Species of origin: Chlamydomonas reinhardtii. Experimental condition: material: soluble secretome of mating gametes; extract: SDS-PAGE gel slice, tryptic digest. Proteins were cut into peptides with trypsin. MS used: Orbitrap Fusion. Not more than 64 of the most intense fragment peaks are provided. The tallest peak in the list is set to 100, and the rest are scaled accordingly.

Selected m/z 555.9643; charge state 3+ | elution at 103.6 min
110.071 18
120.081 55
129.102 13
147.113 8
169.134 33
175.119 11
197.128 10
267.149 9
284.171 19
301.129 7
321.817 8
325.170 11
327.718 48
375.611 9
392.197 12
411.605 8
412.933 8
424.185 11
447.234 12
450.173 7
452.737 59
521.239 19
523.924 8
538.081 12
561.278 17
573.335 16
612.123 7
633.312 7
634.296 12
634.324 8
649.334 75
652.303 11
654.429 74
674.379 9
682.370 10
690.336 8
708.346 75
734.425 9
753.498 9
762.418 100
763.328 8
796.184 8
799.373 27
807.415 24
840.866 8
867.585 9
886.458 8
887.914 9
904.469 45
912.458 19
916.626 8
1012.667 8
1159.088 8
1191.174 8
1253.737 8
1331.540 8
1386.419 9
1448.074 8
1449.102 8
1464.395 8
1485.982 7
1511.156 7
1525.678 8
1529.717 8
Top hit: KPFFEIPVFNYHK
How sure: 99%
Modified residues: none; Backbone bonds with an ion: 8 of 12; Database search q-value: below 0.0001; Observed mass: 1664.871 Da; Residues the ladder does not order: K1-E5
Peak labels: 110.071 -> immonium H, 120.081 -> immonium F, 129.102 -> y1-H2O, 147.113 -> y1, 169.134 -> internal-PV-CO, 197.128 -> internal-PV, 284.171 -> y2, 301.129 -> internal-YH, 325.170 -> b5^2, 392.197 -> internal-PFF, 424.185 -> internal-FFE, 447.234 -> y3, 452.737 -> y7^2, 521.239 -> internal-PFFE, 561.278 -> y4, 634.324 -> internal-PFFEI, 649.334 -> b5, 708.346 -> y5, 734.425 -> a6, 762.418 -> b6, 807.415 -> y6, 904.469 -> y7